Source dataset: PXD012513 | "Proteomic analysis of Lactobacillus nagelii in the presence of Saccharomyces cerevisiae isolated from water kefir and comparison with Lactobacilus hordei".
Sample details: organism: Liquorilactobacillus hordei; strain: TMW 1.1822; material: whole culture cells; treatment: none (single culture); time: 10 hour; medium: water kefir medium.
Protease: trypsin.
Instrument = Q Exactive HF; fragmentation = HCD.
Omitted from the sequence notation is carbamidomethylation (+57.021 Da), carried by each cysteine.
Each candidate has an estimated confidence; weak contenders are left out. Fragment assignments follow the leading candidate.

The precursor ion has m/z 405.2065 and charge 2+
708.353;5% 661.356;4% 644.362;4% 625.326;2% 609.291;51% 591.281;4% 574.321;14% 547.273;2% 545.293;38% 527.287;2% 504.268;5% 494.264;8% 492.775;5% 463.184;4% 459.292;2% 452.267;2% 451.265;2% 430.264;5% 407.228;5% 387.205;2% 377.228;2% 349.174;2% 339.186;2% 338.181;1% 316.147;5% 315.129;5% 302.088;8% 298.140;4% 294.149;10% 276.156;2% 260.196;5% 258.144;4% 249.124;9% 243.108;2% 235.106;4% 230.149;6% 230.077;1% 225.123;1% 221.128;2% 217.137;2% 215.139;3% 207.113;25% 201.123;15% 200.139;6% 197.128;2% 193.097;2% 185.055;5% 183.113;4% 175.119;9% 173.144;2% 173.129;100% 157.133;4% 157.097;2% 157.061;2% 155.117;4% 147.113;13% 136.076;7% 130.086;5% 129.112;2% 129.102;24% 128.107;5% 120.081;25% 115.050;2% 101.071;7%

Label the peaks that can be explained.
y1 147.113, y2 294.149, y3 407.228, y4 494.264, y5 609.291, y6 708.353, b2 201.123, b3 316.147, y1-H2O 129.102, y1-NH3 130.086, y2-CH4SO 230.149, y4-CH4SO 430.264, y5-CH4SO 545.293, y5-H2O 591.281, y6-CH4SO 644.362, b2-H2O 183.113, b3-H2O 298.140, a2 173.129, internal-DSLM[Oxidation] 463.184

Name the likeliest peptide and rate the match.
- TVDSLM[Oxidation]K: 0.99

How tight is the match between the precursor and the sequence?
A theoretical m/z of 405.2073 puts the error at -2.0 ppm.